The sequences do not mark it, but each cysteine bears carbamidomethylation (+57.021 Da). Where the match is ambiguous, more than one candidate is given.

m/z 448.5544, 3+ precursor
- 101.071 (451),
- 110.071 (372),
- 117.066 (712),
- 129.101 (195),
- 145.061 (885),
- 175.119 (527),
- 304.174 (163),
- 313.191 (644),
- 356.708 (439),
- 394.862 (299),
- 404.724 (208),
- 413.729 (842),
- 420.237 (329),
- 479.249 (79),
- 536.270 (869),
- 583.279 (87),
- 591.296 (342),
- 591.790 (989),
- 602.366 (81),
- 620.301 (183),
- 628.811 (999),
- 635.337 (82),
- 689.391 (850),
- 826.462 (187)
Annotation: y1 +R (175.119) | y5 (602.366) | y6 +S (689.391) | y7^2+ +H (413.729) | y8^2+ +M (479.249) | y9^2+ +N (536.270) | y11^2+ +GQ (628.811) | b2 +SG (145.061) | y7-18^2+ (404.724) | y10-18^2+ (591.296) | y10-17^2+ (591.790) | y11-17^2+ (620.301) | a2 (117.066) | immonium Q (101.071) | immonium H (110.071)
Peptide candidates: {"SGQNMHSGELKR": "99%"}
Modifications: none; Mass error: +0.1 ppm; Protein: Aromatic amino acid transport protein (aroP-II, Q88EG8); Residues: 2-13; Species: Pseudomonas putida; Order not fixed by the main ion series: G8-K11

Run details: This sample is of Pseudomonas putida KT2440 origin. The proteins underwent trypsin digestion. What were the spectra measured on? LTQ Orbitrap XL.